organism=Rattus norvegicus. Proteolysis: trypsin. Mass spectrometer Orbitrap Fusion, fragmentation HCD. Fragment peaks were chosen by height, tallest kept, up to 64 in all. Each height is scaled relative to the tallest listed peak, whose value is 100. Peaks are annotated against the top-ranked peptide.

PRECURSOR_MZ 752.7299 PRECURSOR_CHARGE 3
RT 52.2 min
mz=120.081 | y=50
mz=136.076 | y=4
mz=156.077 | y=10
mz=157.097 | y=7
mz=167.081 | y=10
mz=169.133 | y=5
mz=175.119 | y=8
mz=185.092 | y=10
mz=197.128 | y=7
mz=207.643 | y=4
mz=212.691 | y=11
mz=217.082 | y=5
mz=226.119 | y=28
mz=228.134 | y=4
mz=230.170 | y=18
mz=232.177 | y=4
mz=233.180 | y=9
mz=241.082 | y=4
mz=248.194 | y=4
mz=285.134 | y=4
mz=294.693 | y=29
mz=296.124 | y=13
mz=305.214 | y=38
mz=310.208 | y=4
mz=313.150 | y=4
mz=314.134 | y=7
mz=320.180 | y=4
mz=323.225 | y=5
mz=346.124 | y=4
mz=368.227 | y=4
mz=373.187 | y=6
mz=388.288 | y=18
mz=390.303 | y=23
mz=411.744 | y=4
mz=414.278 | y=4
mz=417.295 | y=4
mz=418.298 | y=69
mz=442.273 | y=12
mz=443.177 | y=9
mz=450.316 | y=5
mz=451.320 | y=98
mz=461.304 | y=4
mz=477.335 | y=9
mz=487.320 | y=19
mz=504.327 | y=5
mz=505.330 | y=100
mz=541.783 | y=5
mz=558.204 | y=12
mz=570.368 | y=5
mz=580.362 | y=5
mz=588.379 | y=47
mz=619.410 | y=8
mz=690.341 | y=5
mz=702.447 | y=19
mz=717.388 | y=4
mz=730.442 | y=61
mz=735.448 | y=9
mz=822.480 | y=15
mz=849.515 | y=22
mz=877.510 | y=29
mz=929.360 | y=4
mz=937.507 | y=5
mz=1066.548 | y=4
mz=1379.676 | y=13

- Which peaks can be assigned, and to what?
  y1+ +K(+304.21) = 451.320; y2+ +H = 588.379; y2++ = 294.693; y3+ +F = 735.448; y3++ = 368.227; y4+ +S = 822.480; y4++ = 411.744; y5+ +D = 937.507; y6+ +E = 1066.548; y9+ +PSE = 1379.676; y9++ = 690.341; b1+ +(+304.21)-L = 418.298; b2+ +S = 505.330; b4+ +PQ = 730.442; b5+ +F = 877.510; y2-H2O+ = 570.368; b2-H2O+ = 487.320; a1+ = 390.303; a2+ = 477.335; a4+ = 702.447; a5+ = 849.515; internal-SP-CO = 157.097; internal-SP-H2O = 167.081; internal-SP = 185.092; internal-SE = 217.082; internal-PQ = 226.119; internal-FH = 285.134; internal-PSE-H2O = 296.124; internal-SPQ = 313.150; internal-PSE = 314.134; internal-SEE = 346.124; internal-PQF = 373.187; internal-PSEE = 443.177; internal-PSEED = 558.204; imm F = 120.081; cleaved tag = 305.214

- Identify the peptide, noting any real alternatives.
  1. (+304.21)-LSPQFPSEEDSFHK(+304.21) [99%]

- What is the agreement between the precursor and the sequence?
  Error -1.8 ppm vs. calculated m/z 752.7313.

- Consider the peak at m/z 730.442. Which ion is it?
  Peak m/z 730.442 -> b4+: the first 4 residues (LSPQ), charge 1+.